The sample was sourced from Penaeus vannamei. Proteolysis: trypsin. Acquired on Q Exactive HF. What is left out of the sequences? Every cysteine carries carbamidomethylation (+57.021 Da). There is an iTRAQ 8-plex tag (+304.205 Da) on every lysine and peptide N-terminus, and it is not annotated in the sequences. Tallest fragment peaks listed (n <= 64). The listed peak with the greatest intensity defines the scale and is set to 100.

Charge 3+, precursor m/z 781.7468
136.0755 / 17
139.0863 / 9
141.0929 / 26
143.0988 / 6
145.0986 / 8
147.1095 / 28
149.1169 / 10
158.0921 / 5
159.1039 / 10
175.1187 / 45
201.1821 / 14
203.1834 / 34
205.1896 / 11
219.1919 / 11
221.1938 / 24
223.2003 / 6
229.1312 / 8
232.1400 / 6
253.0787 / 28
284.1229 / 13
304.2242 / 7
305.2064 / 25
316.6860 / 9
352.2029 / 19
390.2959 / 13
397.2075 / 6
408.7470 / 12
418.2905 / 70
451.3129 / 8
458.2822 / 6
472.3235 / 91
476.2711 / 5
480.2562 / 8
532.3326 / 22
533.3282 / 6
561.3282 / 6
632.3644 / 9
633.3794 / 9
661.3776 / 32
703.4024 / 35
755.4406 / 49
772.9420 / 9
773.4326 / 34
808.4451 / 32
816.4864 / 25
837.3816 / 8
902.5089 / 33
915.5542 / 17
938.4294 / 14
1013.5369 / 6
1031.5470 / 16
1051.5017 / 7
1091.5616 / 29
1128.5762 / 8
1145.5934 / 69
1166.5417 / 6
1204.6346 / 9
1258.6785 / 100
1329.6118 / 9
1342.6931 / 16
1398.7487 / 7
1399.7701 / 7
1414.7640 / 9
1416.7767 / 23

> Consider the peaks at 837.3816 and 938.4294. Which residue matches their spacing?
The gap amounts to 101.0478; the matching residue is threonine (T) at residue mass 101.0477.

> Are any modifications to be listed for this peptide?
Nope.

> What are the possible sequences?
GAQAAIVVYDITNQDTFGR
Match confidence: 0.99

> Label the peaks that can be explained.
imm Y: 136.08
y1-NH3: 158.09
y1: 175.12
y2: 232.14
y4: 480.26
a3: 533.33
b3: 561.33
b4: 632.36
b5: 703.40
b6: 816.49
y7: 837.38
b7: 915.55
y8: 938.43
y10: 1166.54
y11: 1329.61

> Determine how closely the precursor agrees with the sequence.
The m/z should be 781.7464 in theory, so the error is +0.5 ppm.